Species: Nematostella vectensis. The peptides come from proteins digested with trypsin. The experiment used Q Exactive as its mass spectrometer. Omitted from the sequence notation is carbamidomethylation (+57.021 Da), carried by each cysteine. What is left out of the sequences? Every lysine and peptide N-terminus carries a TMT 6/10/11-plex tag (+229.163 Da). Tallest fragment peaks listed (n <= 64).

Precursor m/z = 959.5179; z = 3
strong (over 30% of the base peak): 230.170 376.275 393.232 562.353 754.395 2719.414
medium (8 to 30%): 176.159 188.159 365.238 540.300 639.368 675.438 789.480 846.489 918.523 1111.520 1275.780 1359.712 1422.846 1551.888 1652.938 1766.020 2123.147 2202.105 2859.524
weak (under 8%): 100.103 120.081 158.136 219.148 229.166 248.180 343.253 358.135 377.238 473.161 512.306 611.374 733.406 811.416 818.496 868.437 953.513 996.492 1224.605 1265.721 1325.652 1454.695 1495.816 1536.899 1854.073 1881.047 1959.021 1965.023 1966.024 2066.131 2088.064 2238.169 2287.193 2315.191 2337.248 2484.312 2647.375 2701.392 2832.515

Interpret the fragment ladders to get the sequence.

The 3+ precursor ion, m/z 959.5179, has neutral mass 2875.532 Da.

Series: y; read from: C-terminus; start: water plus a proton (19.018):
y1 376.275: +357.257 = K(+229.16)
y2 562.353: +186.078 = W
y3 675.438: +113.085 = L/I
y4 789.480: +114.042 = N
y5 918.523: +129.043 = E
y6 1275.780: +357.257 = K(+229.16)
y7 1422.846: +147.066 = F
y8 1551.888: +129.042 = E
y9 1652.938: +101.050 = T
y10 1766.020: +113.082 = L/I
y11 1881.047: +115.027 = D
y13 2066.131: +185.084 = maybe A + N, or G + Q; order not shown
y14 2123.147: +57.016 = G
y15 2238.169: +115.022 = D
y16 2337.248: +99.079 = V
y17 2484.312: +147.064 = F
Delta mass, final y ion to intact peptide (MH+): 392.23 = Y with the terminal +229.16

The b series is read from the N-terminus and starts from a proton (1.007):
b1 393.232: +392.225 = Y with the terminal +229.16
b2 540.300: +147.068 = F
b3 639.368: +99.068 = V
b4 754.395: +115.027 = D
b5 811.416: +57.021 = G
b6 868.437: +57.021 = G
b7 996.492: +128.055 = Q
b8 1111.520: +115.028 = D
b9 1224.605: +113.085 = L/I
b10 1325.652: +101.047 = T
b11 1454.695: +129.043 = E
b13 1959.021: +504.326 = maybe F + K(+229.16); order not shown
b14 2088.064: +129.043 = E
b15 2202.105: +114.041 = N
b16 2315.191: +113.086 = L/I
Subtracting water and the last b ion from MH+: 543.34 = maybe K(+229.16) + W; order not shown

The peptide that matches is YFVDGGQDITEFKENIWK, with a calculated mass of 2875.536 Da. Telling L from I takes more than these masses.

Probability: 99%
Annotated peaks: 376.275 -> y1, 562.353 -> y2, 675.438 -> y3, 789.480 -> y4, 918.523 -> y5, 1275.780 -> y6, 1422.846 -> y7, 1551.888 -> y8, 1652.938 -> y9, 1766.020 -> y10, 1881.047 -> y11, 2066.131 -> y13, 2123.147 -> y14, 2238.169 -> y15, 2337.248 -> y16, 2484.312 -> y17, 393.232 -> b1, 540.300 -> b2, 639.368 -> b3, 754.395 -> b4, 811.416 -> b5, 868.437 -> b6, 996.492 -> b7, 1111.520 -> b8, 1224.605 -> b9, 1325.652 -> b10, 1454.695 -> b11, 1959.021 -> b13, 2088.064 -> b14, 2202.105 -> b15, 2315.191 -> b16, 365.238 -> a1, 512.306 -> a2, 611.374 -> a3, 2287.193 -> a16, 953.513 -> precursor-H2O+++, 358.135 -> internal DGGQ, 120.081 -> imm F, 230.170 -> tag ion